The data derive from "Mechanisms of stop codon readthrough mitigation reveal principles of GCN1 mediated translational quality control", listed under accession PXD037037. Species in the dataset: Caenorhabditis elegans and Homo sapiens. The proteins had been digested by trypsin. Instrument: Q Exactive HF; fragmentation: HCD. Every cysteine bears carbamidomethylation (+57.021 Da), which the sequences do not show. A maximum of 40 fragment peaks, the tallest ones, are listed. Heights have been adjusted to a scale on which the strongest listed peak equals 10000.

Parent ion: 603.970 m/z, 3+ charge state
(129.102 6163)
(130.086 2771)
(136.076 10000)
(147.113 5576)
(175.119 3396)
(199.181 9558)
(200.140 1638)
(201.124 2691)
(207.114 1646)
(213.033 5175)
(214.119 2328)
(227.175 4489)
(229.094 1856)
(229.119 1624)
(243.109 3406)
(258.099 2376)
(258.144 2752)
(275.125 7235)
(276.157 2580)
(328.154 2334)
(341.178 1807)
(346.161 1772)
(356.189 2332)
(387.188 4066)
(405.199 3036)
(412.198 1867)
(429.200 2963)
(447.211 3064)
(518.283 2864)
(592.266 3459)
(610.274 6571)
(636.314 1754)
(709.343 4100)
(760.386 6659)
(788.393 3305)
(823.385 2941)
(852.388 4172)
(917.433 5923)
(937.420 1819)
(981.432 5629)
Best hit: HHATYVNNLNQIEEK, probability 99%
PTMs: none
Chemical formula: C78H120N24O26
Calculated monoisotopic mass: 1808.8806 Da
Matched intensity: 60%
Bonds covered: 11 of 14
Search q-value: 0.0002
Precursor neutral mass: 1808.888 Da
Stretches of unproven order: N8-L9, N10-Q11
Matched peaks: y1-18 = 129.102, y1-17 = 130.086, imm. Y = 136.076, y1 = 147.113, int(VN) = 214.119, int(NN) = 229.094, int(NQ) = 243.109, y2-18 = 258.144, b2 = 275.125, y2 = 276.157, b3-18 = 328.154, b3 = 346.161, y3-18 = 387.188, y3 = 405.199, b7(2+) = 412.198, b4-18 = 429.200, b4 = 447.211, y4 = 518.283, b5-18 = 592.266, b5 = 610.274, b6 = 709.343, y6 = 760.386, b7 = 823.385